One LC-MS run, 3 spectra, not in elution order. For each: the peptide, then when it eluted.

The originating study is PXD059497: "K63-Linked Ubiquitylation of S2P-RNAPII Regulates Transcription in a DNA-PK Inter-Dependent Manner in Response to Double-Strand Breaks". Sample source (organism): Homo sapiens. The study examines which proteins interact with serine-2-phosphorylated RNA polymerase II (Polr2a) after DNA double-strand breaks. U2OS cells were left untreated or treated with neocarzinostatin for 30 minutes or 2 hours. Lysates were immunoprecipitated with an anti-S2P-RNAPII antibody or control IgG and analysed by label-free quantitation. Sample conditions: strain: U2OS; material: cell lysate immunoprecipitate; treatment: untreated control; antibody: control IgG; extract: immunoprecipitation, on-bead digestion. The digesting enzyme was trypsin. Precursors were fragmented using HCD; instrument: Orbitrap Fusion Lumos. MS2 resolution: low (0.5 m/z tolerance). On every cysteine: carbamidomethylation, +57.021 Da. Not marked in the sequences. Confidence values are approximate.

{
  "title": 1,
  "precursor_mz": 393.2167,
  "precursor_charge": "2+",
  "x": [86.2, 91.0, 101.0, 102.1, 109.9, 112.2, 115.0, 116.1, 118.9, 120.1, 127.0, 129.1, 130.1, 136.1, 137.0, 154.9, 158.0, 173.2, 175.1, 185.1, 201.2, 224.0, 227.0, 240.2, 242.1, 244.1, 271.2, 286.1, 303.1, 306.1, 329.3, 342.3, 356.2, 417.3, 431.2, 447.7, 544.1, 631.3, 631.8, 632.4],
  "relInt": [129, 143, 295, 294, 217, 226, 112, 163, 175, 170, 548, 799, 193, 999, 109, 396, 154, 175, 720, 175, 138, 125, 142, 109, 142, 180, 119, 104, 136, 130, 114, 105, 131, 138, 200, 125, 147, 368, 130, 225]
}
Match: GPSLQQR
Confidence: almost certain
Close rivals: -
Peak identities: [(175.1, "y1"), (303.1, "y2"), (431.2, "y3"), (544.1, "y4"), (631.3, "y5"), (154.9, "b2"), (242.1, "b3"), (158.0, "y1-NH3"), (286.1, "y2-NH3"), (224.0, "b3-H2O"), (127.0, "a2"), (86.2, "immonium L/I")]
Recorded at 4.9 min

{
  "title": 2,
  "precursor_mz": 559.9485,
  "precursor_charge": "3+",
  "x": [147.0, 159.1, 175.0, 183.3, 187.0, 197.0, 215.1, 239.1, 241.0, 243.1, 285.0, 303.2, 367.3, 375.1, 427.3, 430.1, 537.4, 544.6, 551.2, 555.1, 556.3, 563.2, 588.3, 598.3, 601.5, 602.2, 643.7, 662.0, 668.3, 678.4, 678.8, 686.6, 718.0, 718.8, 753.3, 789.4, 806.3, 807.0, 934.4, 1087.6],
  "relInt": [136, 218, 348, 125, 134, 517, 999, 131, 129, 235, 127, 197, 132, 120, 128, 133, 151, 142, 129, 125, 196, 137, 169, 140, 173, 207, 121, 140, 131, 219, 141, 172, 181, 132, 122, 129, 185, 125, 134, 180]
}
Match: ELMKLEQENMEKR
Confidence: almost certain
Close rivals: -
Peak identities: [(175.0, "y1"), (303.2, "y2"), (563.2, "y4"), (806.3, "y6"), (934.4, "y7"), (243.1, "b2"), (598.3, "b5-NH3"), (215.1, "a2")]
Recorded at 12.2 min

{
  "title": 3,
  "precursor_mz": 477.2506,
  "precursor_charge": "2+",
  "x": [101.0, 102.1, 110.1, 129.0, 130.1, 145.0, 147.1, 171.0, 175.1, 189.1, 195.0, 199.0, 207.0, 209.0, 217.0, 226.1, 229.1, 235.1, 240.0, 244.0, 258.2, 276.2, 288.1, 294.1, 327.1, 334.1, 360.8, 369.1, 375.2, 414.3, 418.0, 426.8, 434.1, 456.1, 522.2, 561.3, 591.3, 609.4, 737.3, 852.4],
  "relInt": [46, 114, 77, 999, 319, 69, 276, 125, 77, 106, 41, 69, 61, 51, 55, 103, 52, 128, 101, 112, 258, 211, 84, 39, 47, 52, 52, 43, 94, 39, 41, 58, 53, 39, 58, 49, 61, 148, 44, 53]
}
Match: TGFSVSVEK
Confidence: highly likely
Close rivals: KFSDISEK [less likely]
More than one peptide fits the precursor and some of the fragments.
Peak identities, taking the likeliest candidate: [(147.1, "y1"), (276.2, "y2"), (375.2, "y3"), (852.4, "y8"), (426.8, "y8 2+"), (129.0, "y1-H2O"), (258.2, "y2-H2O"), (288.1, "b3-H2O")]
Recorded at 4.8 min